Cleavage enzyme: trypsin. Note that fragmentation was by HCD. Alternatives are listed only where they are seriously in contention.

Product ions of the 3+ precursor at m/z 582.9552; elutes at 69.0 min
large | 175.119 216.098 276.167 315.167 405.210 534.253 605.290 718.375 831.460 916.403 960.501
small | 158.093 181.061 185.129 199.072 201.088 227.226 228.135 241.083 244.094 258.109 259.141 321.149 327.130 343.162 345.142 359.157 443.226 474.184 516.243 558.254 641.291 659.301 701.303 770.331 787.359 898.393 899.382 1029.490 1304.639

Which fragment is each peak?
175.119 -> y1 +R, 276.167 -> y2 +T, 405.210 -> y3 +E, 534.253 -> y4 +E, 605.290 -> y5 +A, 718.375 -> y6 +L, 831.460 -> y7 +L, 960.501 -> y8 +E, 1304.639 -> y11 +DTQ, 216.098 -> b2 +SQ, 315.167 -> b3 +V, 443.226 -> b4 +Q, 558.254 -> b5 +D, 659.301 -> b6 +T, 787.359 -> b7 +Q, 916.403 -> b8 +E, 1029.490 -> b9 +L, 158.093 -> y1-NH3, 259.141 -> y2-NH3, 516.243 -> y4-H2O, 199.072 -> b2-NH3, 641.291 -> b6-H2O, 770.331 -> b7-NH3, 898.393 -> b8-H2O, 899.382 -> b8-NH3, 185.129 -> LA internal, 201.088 -> AE internal, 228.135 -> QV internal, 244.094 -> QD internal, 258.109 -> QE internal, 327.130 -> QDT-H2O internal, 343.162 -> VQD internal, 345.142 -> QDT internal, 359.157 -> TQE internal, 474.184 -> DTQE internal

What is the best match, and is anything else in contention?
SQVQDTQELLAEETR, 0.99